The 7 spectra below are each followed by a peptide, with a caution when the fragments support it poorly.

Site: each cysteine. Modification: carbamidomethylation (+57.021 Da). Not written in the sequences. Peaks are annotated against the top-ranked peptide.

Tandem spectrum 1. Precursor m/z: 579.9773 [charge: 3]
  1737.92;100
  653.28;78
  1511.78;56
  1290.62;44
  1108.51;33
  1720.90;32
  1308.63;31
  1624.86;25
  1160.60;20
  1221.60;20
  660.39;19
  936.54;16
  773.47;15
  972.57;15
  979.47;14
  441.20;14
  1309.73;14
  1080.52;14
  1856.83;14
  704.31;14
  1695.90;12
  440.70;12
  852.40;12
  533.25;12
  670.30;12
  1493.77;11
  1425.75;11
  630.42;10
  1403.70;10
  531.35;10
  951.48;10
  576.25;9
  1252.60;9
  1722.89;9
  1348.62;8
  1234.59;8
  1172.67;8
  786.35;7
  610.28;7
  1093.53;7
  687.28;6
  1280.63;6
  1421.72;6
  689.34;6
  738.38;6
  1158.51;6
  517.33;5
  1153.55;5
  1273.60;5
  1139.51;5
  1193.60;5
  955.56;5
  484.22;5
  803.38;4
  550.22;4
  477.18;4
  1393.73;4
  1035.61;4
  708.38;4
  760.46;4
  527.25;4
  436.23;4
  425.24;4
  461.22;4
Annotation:
* 1737.92 = precursor
* 653.28 = b5-NH3
* 1290.62 = b11-H2O
* 1108.51 = b9
* 1308.63 = b11
* 1221.60 = b10
* 979.47 = b8
* 1080.52 = a9
* 440.70 = b7++
* 533.25 = b4
* 670.30 = b5
* 630.42 = y6
* 1403.70 = b12-H2O
* 951.48 = a8
* 1280.63 = a11
* 1421.72 = b12
* 517.33 = y5
* 1193.60 = a10
* 955.56 = y9
Match: RDFNHIN(-17.03)VELSLLGK
Reliability: 0.35
Competing matches: RDFN(-17.03)HINVELSLLGK (confidence 0.20)

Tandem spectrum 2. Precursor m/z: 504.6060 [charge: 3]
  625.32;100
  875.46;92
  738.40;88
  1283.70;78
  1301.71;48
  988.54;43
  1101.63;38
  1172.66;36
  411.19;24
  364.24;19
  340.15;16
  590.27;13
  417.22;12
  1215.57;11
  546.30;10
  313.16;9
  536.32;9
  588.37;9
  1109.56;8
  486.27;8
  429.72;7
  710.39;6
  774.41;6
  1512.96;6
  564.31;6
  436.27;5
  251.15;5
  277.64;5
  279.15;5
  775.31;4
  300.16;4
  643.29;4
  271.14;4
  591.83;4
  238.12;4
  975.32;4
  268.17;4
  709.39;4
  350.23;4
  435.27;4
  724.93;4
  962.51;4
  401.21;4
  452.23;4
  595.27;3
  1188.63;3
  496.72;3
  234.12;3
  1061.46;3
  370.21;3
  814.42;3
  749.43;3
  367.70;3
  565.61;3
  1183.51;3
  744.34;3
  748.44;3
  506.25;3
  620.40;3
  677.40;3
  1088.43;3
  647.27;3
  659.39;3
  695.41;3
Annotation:
* 625.32 = y5
* 875.46 = y7
* 738.40 = y6
* 1283.70 = y11-H2O
* 1301.71 = y11
* 988.54 = y8
* 1101.63 = y9
* 1172.66 = y10
* 411.19 = b4
* 364.24 = internal-LLH
* 340.15 = b3
* 417.22 = y3
* 313.16 = y5++
* 486.27 = y8-NH3++
* 429.72 = y7-NH3++
* 774.41 = b7
* 251.15 = internal-LH
* 277.64 = y4++
* 300.16 = internal-VEA
* 435.27 = internal-ALLH
Match: E(-18.01)VEALLHLAHQNR
Reliability: 0.60
Competing matches: EVE(-18.01)ALLHLAHQNR (confidence 0.30)

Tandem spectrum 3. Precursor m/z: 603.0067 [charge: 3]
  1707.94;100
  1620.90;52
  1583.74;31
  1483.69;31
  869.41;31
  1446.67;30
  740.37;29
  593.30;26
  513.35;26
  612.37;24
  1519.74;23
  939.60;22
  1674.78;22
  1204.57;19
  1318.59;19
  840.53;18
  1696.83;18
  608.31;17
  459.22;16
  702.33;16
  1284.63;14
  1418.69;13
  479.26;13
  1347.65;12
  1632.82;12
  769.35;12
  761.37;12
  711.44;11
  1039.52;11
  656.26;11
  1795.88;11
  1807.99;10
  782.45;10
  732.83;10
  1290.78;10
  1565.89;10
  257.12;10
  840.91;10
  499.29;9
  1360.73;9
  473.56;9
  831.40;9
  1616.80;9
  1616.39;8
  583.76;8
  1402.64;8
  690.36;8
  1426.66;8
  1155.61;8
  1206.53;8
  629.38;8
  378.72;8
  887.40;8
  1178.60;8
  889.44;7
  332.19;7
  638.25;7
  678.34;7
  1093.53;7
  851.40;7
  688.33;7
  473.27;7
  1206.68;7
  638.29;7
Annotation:
* 1707.94 = y16
* 1620.90 = y15
* 513.35 = y4
* 939.60 = y8
* 840.53 = y7
* 782.45 = y14++
* 1290.78 = y11
Match: VSGGTDTHLVLVDLRPK
Reliability: 0.85
Competing matches: none found
PTMs: none | Formula: C79H135N23O25 | Bond coverage: 7 of 16 | Cleavage: one end was not made by the enzyme

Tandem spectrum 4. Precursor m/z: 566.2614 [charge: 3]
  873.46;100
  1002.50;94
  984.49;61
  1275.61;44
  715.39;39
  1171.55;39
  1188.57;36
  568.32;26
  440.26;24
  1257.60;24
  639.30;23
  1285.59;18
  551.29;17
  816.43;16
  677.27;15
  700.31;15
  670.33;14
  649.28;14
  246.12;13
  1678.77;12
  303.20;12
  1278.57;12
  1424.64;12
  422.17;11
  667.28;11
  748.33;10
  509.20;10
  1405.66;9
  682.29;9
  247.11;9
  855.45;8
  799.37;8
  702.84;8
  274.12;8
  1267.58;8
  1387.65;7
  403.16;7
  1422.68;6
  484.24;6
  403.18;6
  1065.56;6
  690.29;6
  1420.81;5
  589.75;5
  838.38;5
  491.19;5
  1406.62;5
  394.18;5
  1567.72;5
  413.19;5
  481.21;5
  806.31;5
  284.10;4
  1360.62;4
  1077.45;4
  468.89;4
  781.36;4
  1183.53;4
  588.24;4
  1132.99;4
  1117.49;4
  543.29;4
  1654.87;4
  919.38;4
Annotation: nothing assigned
Match: unidentified

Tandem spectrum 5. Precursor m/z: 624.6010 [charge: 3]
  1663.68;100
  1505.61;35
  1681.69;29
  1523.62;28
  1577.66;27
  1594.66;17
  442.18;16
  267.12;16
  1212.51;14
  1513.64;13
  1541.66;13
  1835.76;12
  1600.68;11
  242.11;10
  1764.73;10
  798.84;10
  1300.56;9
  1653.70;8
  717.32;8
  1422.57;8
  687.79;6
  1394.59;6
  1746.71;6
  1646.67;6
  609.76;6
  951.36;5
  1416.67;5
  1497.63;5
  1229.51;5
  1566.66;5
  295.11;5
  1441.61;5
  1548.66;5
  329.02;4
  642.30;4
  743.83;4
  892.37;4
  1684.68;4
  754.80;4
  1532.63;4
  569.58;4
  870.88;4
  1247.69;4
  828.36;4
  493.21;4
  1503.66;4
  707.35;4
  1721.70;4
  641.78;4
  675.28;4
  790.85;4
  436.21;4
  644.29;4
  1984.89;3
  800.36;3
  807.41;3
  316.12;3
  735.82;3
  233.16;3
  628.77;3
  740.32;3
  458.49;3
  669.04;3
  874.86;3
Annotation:
* 1663.68 = b15-H2O
* 1505.61 = b13-H2O
* 1681.69 = b15
* 1523.62 = b13
* 1577.66 = y15
* 1594.66 = b14
* 442.18 = b3
* 267.12 = a2
* 1764.73 = b16-H2O
* 1653.70 = a15
* 1422.57 = b12
* 609.76 = b10++
* 1566.66 = a14
* 295.11 = b2
* 870.88 = y16++
Match: MYFLTAHHCGM(+15.99)GTASTA
Reliability: 0.98
Competing matches: none found
PTMs: oxidation on M11 | Formula: C79H118N22O25S3 | Bond coverage: 8 of 16 | Cleavage: one end was not made by the enzyme

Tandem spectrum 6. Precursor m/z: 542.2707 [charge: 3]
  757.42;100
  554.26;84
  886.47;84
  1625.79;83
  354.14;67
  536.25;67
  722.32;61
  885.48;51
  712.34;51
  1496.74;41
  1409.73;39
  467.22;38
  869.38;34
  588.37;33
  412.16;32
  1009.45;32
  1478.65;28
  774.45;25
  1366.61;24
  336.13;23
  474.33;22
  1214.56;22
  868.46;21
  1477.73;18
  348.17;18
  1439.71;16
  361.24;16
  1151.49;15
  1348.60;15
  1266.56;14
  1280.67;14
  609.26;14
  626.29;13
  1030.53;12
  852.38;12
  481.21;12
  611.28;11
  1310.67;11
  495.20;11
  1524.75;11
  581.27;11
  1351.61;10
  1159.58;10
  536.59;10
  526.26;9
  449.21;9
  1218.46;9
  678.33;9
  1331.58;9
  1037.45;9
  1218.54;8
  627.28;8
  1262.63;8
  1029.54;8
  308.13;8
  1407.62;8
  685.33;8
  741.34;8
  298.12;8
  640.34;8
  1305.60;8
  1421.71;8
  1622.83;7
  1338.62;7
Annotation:
* 757.42 = y6-NH3
* 554.26 = b5
* 354.14 = b3
* 536.25 = b5-H2O
* 722.32 = b6-H2O
* 885.48 = y7
* 467.22 = b4
* 588.37 = y5
* 412.16 = internal-E(-18.01)WN
* 1009.45 = a8
* 774.45 = y6
* 336.13 = b3-H2O
* 474.33 = y4
* 868.46 = y7-NH3
* 361.24 = y3
* 1151.49 = b9
* 1348.60 = b11-NH3
* 536.59 = precursor-NH3+++
* 526.26 = a5
* 449.21 = b4-H2O
* 1037.45 = b8
* 298.12 = internal-WE(-18.01)
Match: TDHLSWE(-18.01)WNLTIK
Reliability: 0.85
Competing matches: none found
PTMs: dehydration on E7 | Formula: C76H109N19O21 | Bond coverage: 8 of 12

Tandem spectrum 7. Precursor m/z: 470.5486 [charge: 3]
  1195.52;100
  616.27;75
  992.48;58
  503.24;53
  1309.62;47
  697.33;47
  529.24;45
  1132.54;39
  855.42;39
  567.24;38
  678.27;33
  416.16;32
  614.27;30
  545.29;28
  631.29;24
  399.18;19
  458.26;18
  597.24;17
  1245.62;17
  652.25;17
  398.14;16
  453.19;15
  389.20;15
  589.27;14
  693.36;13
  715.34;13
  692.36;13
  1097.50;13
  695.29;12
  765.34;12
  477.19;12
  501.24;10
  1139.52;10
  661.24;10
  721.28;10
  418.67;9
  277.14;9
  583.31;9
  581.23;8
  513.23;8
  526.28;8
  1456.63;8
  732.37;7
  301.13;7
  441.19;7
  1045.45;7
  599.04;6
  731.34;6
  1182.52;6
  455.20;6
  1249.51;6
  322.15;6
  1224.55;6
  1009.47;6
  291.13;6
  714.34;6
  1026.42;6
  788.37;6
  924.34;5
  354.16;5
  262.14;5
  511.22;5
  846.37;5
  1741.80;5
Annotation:
* 616.27 = b5
* 503.24 = y4-CH4SO
* 697.33 = b6-H2O
* 529.24 = b4
* 567.24 = y4
* 678.27 = y5-NH3
* 416.16 = b3
* 631.29 = y5-CH4SO
* 398.14 = b3-H2O
* 453.19 = y3
* 389.20 = y3-CH4SO
* 715.34 = b6
* 695.29 = y5
* 501.24 = a4
* 322.15 = y2
* 511.22 = b4-H2O
Match: DYHISVQNMM(+15.99)R
Reliability: 0.90
Competing matches: DYHISVQNM(+15.99)MR (confidence 0.05)
PTMs: oxidation on M10 | Formula: C58H92N18O19S2 | Bond coverage: 7 of 10 | Cleavage: one end was not made by the enzyme

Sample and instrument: The sample analysed here came from Mus musculus. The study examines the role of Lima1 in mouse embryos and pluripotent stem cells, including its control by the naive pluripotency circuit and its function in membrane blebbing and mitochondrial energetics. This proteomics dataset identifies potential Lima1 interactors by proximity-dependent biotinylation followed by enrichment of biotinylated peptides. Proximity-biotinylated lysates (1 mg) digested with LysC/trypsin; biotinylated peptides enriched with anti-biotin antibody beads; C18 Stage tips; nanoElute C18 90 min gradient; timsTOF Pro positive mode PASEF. The peptides come from proteins digested with trypsin. The instrument in this experiment was timsTOF Pro. Fragments with a clear isotope pattern were recalculated as singly charged ions.